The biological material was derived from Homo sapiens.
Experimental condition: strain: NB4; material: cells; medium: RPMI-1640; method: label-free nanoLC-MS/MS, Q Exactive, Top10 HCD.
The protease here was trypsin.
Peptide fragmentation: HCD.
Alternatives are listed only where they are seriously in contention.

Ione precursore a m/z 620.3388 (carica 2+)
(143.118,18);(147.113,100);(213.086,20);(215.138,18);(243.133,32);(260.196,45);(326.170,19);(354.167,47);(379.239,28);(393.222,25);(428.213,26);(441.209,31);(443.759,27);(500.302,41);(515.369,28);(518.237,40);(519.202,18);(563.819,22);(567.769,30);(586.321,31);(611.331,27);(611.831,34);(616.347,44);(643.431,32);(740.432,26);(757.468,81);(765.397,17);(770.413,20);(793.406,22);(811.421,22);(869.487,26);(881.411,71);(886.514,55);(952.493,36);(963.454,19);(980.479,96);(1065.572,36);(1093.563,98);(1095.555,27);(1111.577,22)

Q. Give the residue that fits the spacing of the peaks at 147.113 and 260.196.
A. A difference of 113.083 is observed; it matches leucine or isoleucine (L/I), residue mass 113.084.

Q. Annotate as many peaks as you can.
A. 147.113 = y1; 213.086 = a2; 215.138 = EL-CO internal; 243.133 = EL internal; 260.196 = y2; 326.170 = a3; 354.167 = b3; 379.239 = y6^2; 441.209 = b7^2; 443.759 = y7^2; 500.302 = y8^2; 515.369 = y4; 611.331 = prec-H2O^2; 611.831 = prec-NH3^2; 643.431 = y5; 740.432 = y6-NH3; 757.468 = y6; 869.487 = y7-NH3; 881.411 = b7; 886.514 = y7; 963.454 = b8-NH3; 980.479 = b8; 1065.572 = a9; 1093.563 = b9

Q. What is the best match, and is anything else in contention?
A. {"(pyro)-QELENQRVLK": "99%"}

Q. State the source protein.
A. Switch-associated protein 70 (SWAP70, Q9UH65), residues 483 to 492.

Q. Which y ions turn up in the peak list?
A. y1, y2, y4, y5, y6, y7 and y8.

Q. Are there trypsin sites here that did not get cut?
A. Cleavage was missed after R7, for a total of 1.